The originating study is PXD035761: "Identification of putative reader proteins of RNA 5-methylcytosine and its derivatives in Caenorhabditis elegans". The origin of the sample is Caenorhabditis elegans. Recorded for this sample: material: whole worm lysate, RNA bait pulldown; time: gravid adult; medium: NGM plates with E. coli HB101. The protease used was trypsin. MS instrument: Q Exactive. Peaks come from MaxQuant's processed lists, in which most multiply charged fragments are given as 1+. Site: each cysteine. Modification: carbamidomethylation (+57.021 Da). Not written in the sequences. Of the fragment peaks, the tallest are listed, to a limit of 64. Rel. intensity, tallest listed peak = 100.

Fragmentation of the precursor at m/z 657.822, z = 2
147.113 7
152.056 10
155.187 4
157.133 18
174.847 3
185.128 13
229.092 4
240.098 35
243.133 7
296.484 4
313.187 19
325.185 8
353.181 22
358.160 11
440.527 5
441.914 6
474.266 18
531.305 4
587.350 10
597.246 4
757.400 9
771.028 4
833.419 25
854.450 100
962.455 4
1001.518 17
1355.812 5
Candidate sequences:
1. [-17.0265]-QQLEDMLNNVK (99%)
Calculated mass: 1313.6286 Da
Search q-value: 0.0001
Precursor neutral mass: 1313.629 Da
What each peak is:
147.113 7 y(1)
152.056 10 ?
155.187 4 ?
157.133 18 ?
174.847 3 ?
185.128 13 ?
229.092 4 ?
240.098 35 b(2)
243.133 7 ?
296.484 4 ?
313.187 19 ?
325.185 8 a(3)
353.181 22 b(3)
358.160 11 int. LED
440.527 5 ?
441.914 6 ?
474.266 18 y(4)
531.305 4 ?
587.350 10 y(5)
597.246 4 b(5)
757.400 9 ?
771.028 4 ?
833.419 25 y(7)
854.450 100 ?
962.455 4 y(8)
1001.518 17 ?
1355.812 5 ?